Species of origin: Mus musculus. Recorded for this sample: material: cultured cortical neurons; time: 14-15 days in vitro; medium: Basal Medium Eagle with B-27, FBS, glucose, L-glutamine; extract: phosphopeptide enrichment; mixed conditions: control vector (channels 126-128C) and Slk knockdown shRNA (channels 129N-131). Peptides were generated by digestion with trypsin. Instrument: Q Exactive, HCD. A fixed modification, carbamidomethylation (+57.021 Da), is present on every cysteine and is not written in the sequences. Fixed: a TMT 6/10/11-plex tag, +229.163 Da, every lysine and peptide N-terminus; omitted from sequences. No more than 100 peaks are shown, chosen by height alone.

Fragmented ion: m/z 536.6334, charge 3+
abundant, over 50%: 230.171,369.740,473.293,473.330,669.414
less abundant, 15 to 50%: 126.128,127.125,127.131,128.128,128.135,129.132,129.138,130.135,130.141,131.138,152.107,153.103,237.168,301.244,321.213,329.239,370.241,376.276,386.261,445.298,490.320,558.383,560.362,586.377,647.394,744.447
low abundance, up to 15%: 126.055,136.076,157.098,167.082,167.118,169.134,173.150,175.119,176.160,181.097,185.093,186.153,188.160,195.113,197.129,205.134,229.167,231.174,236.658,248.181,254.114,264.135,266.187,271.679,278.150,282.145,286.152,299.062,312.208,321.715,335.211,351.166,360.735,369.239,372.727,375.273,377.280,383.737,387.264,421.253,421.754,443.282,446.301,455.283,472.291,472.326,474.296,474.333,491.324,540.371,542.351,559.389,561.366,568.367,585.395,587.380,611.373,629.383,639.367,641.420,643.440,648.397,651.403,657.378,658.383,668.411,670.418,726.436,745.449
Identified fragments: 376.276 y1, 473.330 y2, 237.168 y2(2+), 560.362 y3, 647.394 y4, 744.447 y5, 372.727 y5(2+), 421.253 y6(2+), 329.239 b1, 386.261 b2, 473.293 b3, 586.377 b4, 542.351 y3-H2O, 271.679 y3-H2O(2+), 629.383 y4-H2O, 726.436 y5-H2O, 455.283 b3-H2O, 568.367 b4-H2O, 669.414 b5-H3PO4, 301.244 a1, 445.298 a3, 558.383 a4, 157.098 internal PS-CO, 167.082 internal PS-H2O, 167.118 internal PP-CO, 185.093 internal PS, 195.113 internal PP, 264.135 internal PPS-H2O, 282.145 internal PPS, 230.171 whole tag, 126.128 tag reporter, 127.125 tag reporter, 127.131 tag reporter, 128.128 tag reporter, 128.135 tag reporter, 129.132 tag reporter, 129.138 tag reporter, 130.135 tag reporter, 130.141 tag reporter, 131.138 tag reporter, 231.174 whole tag iso1, 377.280 y1 iso1, 387.264 b2 iso1, 421.754 y6(2+) iso1, 446.301 a3 iso1, 474.296 b3 iso1, 474.333 y2 iso1, 559.389 a4 iso1, 561.366 y3 iso1, 587.380 b4 iso1, 648.397 y4 iso1, 670.418 b5-H3PO4 iso1, 745.449 y5 iso1
ID: VGSLT(ph)PPSSPK
Estimated confidence: 0.99
Elemental formula: C63[13C]8H121N14[15N]2O23P; Calculated monoisotopic mass: 1606.8737 Da; Matched intensity: 74%; Cleavages seen: 10 of 10; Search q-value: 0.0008; Protein: AP2-associated protein kinase 1 (Aak1, Q3UHJ0); Taxon: Mus musculus; Measured neutral mass: 1606.878 Da; Order taken from the database: none